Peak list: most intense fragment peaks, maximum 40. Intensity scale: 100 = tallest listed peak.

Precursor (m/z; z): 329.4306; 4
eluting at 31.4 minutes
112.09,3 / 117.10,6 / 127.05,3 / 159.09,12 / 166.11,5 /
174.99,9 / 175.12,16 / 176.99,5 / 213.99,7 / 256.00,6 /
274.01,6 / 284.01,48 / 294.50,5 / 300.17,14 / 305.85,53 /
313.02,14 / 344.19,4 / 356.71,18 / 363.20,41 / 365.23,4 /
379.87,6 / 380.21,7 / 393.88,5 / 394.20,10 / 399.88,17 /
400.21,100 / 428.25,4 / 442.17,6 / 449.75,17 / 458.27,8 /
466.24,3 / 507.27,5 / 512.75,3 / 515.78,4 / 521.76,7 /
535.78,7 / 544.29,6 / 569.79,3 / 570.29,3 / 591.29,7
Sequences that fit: {"VQGDWIRERR": "99%"}
Monoisotopic mass: 1313.6953 Da | Mass error: -1.5 ppm | Share of listed intensity explained: 43% | Organism: Homo sapiens | Measured neutral mass: 1313.693 Da | Stretches of unproven order: V1-Q2, I6-E8
Annotation: 305.85 (y6³⁺), 363.20 (y8³⁺), 356.71 (y5-NH3²⁺), 449.75 (y6-NH3²⁺), 175.12 (y1), 300.17 (y4-NH3²⁺), 159.09 (Imm-W), 458.27 (y6²⁺), 535.78 (y8-NH3²⁺), 544.29 (y8²⁺), 507.27 (y7-NH3²⁺), 166.11 (y2²⁺), 365.23 (y5²⁺), 344.19 (y7³⁺), 515.78 (y7²⁺), 112.09 (Imm-R-NH3)

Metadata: Organism(s): Homo sapiens. The sample was digested using trypsin. Fragmentation type: HCD.